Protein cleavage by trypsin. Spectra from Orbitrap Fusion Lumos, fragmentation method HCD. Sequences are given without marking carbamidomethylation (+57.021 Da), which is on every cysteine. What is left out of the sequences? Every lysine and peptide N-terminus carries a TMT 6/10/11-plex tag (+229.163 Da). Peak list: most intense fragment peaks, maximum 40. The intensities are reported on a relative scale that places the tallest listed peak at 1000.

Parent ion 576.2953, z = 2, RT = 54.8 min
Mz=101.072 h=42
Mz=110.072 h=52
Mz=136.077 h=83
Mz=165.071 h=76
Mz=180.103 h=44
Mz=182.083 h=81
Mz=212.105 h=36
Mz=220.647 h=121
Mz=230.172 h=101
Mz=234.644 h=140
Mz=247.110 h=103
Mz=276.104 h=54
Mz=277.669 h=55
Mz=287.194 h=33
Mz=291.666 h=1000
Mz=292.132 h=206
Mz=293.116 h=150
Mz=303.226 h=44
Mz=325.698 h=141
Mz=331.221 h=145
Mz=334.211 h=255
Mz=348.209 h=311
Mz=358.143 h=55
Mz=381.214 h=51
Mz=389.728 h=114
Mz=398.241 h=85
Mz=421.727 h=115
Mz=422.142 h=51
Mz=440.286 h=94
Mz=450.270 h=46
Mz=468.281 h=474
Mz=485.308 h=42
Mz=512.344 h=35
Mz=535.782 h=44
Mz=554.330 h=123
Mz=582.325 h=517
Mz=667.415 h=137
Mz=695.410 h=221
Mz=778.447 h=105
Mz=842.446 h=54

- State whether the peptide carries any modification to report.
  Yes. Reportable: oxidation on M5.

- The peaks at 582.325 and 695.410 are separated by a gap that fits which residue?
  The gap amounts to 113.085; the matching residue is leucine or isoleucine (L/I) at residue mass 113.084.

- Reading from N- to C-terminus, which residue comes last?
  Tyrosine, written Y.

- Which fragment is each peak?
  imm. Q	101.07
imm. H	110.07
imm. Y	136.08
y1	182.08
intact tag	230.17
int. M[Oxidation]Q	276.10
y2-H2O	292.13
y2-NH3	293.12
a1	303.23
b1	331.22
b4^2	348.21
b5^2	421.73
a2	440.29
b2-H2O	450.27
b2	468.28
a3	554.33
b3	582.33
a4	667.42
b4	695.41
b5-CH4SO	778.45
b5	842.45

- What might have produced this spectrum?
  THNLM[Oxidation]QY
Probability correct: 99%